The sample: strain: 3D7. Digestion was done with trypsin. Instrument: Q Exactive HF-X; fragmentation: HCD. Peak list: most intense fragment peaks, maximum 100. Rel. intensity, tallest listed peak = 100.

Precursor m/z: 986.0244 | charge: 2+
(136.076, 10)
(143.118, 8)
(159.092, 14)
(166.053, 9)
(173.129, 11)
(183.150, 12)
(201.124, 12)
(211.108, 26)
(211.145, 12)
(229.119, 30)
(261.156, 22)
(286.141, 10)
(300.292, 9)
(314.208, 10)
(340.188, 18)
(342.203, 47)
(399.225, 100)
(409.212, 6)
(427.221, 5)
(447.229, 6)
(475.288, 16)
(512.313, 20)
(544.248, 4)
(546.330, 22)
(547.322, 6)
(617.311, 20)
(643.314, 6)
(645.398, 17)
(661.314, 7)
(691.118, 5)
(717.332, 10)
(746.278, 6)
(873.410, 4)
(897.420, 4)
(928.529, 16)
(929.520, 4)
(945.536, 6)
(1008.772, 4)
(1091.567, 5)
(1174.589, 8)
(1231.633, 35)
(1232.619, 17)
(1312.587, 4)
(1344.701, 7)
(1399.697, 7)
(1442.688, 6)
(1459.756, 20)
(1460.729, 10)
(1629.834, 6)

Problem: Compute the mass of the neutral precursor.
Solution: 1970.034 Da, calculated as (m/z − 1.00728) × 2.

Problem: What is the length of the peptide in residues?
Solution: Peptide length = 19 residues.

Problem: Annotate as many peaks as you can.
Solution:
- 201.124: a2
- 211.108: b2-18
- 229.119: b2
- 261.156: y2
- 286.141: GID internal
- 314.208: a3
- 342.203: b3
- 399.225: b4
- 475.288: y4
- 512.313: b5
- 546.330: y5
- 645.398: y6
- 945.536: y9
- 1174.589: y11
- 1231.633: y12
- 1344.701: y13
- 1442.688: y14-17
- 1459.756: y14
- 1629.834: y16

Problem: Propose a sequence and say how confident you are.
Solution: [+42.0106]-SVLGIDIGNDNSVVATINK [99%]

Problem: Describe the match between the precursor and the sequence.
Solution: The error is +1.1 ppm, given a calculated m/z of 986.0233.

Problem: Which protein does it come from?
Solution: Heat shock protein 110 (PF3D7_0708800, Q8IC01), residues 2 to 20.

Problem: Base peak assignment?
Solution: The signal at m/z 399.225 is annotated b4: the first 4 residues (SVLG), charge 1+.